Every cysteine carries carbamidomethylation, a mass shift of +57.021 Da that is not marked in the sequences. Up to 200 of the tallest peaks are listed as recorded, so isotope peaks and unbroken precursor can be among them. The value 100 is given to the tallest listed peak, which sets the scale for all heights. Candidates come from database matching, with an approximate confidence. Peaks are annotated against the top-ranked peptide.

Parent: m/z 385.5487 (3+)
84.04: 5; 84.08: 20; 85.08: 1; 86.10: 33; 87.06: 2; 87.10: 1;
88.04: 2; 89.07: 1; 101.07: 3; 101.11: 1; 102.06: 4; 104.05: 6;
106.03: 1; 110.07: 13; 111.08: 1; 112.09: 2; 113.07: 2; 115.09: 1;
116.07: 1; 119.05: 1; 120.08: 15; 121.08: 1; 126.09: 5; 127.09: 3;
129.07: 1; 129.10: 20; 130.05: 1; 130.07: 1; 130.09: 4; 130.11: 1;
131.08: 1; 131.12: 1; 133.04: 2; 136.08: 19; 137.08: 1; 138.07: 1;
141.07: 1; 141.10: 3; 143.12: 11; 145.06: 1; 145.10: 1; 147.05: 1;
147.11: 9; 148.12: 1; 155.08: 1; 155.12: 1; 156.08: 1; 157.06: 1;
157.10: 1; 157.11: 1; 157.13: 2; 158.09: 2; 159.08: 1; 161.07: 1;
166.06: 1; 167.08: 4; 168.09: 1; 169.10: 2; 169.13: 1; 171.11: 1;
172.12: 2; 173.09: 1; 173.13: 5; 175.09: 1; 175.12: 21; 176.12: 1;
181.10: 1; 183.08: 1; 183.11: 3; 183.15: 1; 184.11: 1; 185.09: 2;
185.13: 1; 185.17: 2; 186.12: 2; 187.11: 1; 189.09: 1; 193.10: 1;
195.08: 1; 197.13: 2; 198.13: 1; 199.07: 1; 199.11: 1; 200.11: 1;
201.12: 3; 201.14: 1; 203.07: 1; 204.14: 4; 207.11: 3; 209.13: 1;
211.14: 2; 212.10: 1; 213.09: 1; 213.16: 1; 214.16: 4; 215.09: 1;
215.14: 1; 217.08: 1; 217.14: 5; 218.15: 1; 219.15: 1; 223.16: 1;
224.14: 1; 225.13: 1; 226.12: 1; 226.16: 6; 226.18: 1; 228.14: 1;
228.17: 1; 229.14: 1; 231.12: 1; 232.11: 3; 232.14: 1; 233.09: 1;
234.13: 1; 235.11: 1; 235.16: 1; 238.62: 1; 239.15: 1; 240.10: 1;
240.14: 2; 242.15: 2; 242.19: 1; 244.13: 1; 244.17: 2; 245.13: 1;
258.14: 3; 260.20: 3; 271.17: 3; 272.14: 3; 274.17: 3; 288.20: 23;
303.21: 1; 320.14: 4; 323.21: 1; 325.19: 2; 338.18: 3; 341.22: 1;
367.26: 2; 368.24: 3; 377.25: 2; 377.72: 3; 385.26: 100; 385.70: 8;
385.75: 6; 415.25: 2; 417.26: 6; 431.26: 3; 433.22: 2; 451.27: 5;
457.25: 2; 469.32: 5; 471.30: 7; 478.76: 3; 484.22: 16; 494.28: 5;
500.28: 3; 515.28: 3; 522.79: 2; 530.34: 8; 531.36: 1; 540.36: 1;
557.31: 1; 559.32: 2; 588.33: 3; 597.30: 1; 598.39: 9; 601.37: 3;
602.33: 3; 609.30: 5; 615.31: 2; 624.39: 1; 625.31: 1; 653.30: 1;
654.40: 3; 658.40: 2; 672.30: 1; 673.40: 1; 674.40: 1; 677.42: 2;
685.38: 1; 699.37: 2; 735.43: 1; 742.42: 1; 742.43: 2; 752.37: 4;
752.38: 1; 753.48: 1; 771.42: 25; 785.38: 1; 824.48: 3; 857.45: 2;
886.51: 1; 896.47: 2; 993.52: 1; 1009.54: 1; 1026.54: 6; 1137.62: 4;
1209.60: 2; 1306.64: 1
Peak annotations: 84.08: imm K-NH3; 85.08: imm K-NH3 M+1; 86.10: imm L/I; 87.06: imm N; 87.10: imm L/I M+1; 88.04: imm D; 101.11: a1; 112.09: imm R-NH3; 120.08: imm F; 121.08: imm F M+1; 157.11: y1-H2O; 158.09: y1-NH3; 175.12: y1; 176.12: y1 M+1; 198.13: b2-H2O; 199.11: b2-NH3; 209.13: y3++; 303.21: y2; 417.26: y3; 530.34: y4; 625.31: b5; 677.42: y5; 824.48: y6; 1026.54: y8
Best hit: KSDFFINKR
Certainty: 0.99
Mods: none; Molecular formula: C53H83N15O14; Theoretical neutral mass: 1153.6244 Da; Cleavages seen: 7 of 8; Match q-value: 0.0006; Protein's organism: Homo sapiens; Measured neutral mass: 1153.624 Da

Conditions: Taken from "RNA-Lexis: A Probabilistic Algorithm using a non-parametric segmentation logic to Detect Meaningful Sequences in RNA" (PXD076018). This one is from Homo sapiens. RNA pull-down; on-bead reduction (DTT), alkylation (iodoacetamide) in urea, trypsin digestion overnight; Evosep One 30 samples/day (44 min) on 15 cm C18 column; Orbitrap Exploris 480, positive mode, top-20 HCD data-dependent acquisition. The enzyme used for digestion was trypsin. MS/MS acquired on Orbitrap Exploris 480. Charge deconvolution was applied to those fragments whose charge was readable.